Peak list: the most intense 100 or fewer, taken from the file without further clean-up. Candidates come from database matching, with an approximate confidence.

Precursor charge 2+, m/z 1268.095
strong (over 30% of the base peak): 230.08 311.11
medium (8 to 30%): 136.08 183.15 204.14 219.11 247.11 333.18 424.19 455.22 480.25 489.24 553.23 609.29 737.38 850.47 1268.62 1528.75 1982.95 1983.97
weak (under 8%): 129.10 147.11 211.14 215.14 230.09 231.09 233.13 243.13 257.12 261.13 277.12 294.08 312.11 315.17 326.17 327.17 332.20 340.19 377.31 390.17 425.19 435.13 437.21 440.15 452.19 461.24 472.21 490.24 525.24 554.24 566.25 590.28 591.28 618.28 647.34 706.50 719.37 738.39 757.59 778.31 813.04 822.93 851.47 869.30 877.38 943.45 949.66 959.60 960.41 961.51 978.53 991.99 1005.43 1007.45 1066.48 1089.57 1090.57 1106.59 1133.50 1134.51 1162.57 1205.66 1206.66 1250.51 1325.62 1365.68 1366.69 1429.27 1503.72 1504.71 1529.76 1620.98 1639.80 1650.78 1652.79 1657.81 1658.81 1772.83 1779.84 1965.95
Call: YM(ox)IEPIDEYC(cam)VQQLKEFEGK (confidence 0.99)
Modifications: oxidation on M2 and carbamidomethylation on C10
Observed mass: 2534.175 Da
Peak assignments: 147.11 y1 | 204.14 y2 | 333.18 y3 | 480.25 y4 | 609.29 y5 | 737.38 y6 | 850.47 y7 | 978.53 y8 | 1106.59 y9 | 1205.66 y10 | 1365.68 y11 | 1528.75 y12 | 1657.81 y13 | 1772.83 y14 | 943.45 y15++ | 1982.95 y16 | 991.99 y16++ | 311.11 b2 | 424.19 b3 | 553.23 b4 | 1007.45 b8 | 129.10 y1-H2O | 315.17 y3-H2O | 591.28 y5-H2O | 719.37 y6-H2O | 961.51 y8-NH3 | 1089.57 y9-NH3 | 1965.95 y16-NH3 | 247.11 b2-CH4SO | 489.24 b4-CH4SO | 525.24 a4 | 183.15 int. PI-CO | 211.14 int. PI | 215.14 int. IE-CO | 233.13 int. M(ox)I-CO | 243.13 int. IE | 257.12 int. QQ | 261.13 int. M(ox)I | 277.12 int. EF | 326.17 int. PID | 340.19 int. IEP | 390.17 int. M(ox)IE | 455.22 int. EPID | 618.28 int. PIDEY | 778.31 int. PIDEYC(cam) | 136.08 immonium Y | 312.11 b2 iso1 | 327.17 int. PID iso1 | 425.19 b3 iso1 | 490.24 b4-CH4SO iso1 | 554.24 b4 iso1 | 738.39 y6 iso1 | 851.47 y7 iso1 | 1090.57 y9-NH3 iso1 | 1206.66 y10 iso1 | 1366.69 y11 iso1 | 1529.76 y12 iso1 | 1658.81 y13 iso1 | 1983.97 y16 iso1

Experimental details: Species: Homo sapiens. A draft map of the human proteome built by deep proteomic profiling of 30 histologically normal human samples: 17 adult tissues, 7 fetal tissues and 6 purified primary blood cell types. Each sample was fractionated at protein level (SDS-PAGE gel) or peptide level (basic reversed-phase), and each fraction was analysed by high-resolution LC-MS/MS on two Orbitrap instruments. MS/MS fragmentation: HCD.